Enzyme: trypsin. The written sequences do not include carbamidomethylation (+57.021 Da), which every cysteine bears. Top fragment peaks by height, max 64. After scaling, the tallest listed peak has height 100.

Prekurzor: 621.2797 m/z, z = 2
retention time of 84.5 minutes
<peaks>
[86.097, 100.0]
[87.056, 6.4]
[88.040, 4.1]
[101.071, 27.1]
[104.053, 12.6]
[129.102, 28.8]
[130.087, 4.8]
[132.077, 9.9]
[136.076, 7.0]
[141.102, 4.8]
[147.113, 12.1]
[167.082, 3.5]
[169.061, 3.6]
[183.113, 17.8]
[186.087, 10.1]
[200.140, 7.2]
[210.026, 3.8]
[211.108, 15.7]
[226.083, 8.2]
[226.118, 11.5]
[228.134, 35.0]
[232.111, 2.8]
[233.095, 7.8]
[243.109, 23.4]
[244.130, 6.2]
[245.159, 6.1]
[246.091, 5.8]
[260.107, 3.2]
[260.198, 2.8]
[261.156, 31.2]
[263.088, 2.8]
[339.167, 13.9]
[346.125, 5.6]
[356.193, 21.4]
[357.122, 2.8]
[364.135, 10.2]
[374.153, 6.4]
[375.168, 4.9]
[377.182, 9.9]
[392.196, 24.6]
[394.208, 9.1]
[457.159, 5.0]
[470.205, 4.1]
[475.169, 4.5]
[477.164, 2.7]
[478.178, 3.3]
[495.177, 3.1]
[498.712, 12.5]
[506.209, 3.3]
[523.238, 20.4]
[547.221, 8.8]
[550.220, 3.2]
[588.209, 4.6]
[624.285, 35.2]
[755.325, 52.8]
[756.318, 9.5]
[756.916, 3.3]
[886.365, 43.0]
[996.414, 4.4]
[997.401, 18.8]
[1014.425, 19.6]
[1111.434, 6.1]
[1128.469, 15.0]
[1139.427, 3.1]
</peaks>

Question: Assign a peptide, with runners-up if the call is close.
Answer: INQMMTMMNK [99%]

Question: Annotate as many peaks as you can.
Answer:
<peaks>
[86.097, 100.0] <imm. L/I>
[87.056, 6.4] <imm. N>
[88.040, 4.1] <none>
[101.071, 27.1] <imm. Q>
[104.053, 12.6] <imm. M>
[129.102, 28.8] <y1-H2O>
[130.087, 4.8] <y1-NH3>
[132.077, 9.9] <none>
[136.076, 7.0] <none>
[141.102, 4.8] <none>
[147.113, 12.1] <y1>
[167.082, 3.5] <none>
[169.061, 3.6] <none>
[183.113, 17.8] <none>
[186.087, 10.1] <none>
[200.140, 7.2] <a2>
[210.026, 3.8] <none>
[211.108, 15.7] <b2-NH3>
[226.083, 8.2] <none>
[226.118, 11.5] <none>
[228.134, 35.0] <b2>
[232.111, 2.8] <internal QM-CO>
[233.095, 7.8] <internal MT>
[243.109, 23.4] <internal NQ>
[244.130, 6.2] <y2-NH3>
[245.159, 6.1] <none>
[246.091, 5.8] <internal MN>
[260.107, 3.2] <internal QM>
[260.198, 2.8] <none>
[261.156, 31.2] <y2>
[263.088, 2.8] <internal MM>
[339.167, 13.9] <b3-NH3>
[346.125, 5.6] <internal MMT-H2O>
[356.193, 21.4] <b3>
[357.122, 2.8] <none>
[364.135, 10.2] <internal MMT>
[374.153, 6.4] <none>
[375.168, 4.9] <y3-NH3>
[377.182, 9.9] <none>
[392.196, 24.6] <y3>
[394.208, 9.1] <none>
[457.159, 5.0] <none>
[470.205, 4.1] <b4-NH3>
[475.169, 4.5] <none>
[477.164, 2.7] <none>
[478.178, 3.3] <internal TMMN>
[495.177, 3.1] <internal MMTM>
[498.712, 12.5] <y8-H2O²⁺>
[506.209, 3.3] <y4-NH3>
[523.238, 20.4] <y4>
[547.221, 8.8] <none>
[550.220, 3.2] <none>
[588.209, 4.6] <none>
[624.285, 35.2] <y5>
[755.325, 52.8] <y6>
[756.318, 9.5] <none>
[756.916, 3.3] <none>
[886.365, 43.0] <y7>
[996.414, 4.4] <y8-H2O>
[997.401, 18.8] <y8-NH3>
[1014.425, 19.6] <y8>
[1111.434, 6.1] <y9-NH3>
[1128.469, 15.0] <y9>
[1139.427, 3.1] <none>
</peaks>

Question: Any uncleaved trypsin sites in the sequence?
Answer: None were missed.

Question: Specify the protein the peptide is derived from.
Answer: UPF0154 protein SAV1343 (SAV1343, P67290), residues 60 to 69.

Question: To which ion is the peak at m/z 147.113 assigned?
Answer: Peak m/z 147.113 -> y1: the last residue (K), charge 1+.

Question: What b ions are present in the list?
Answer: b2 and b3.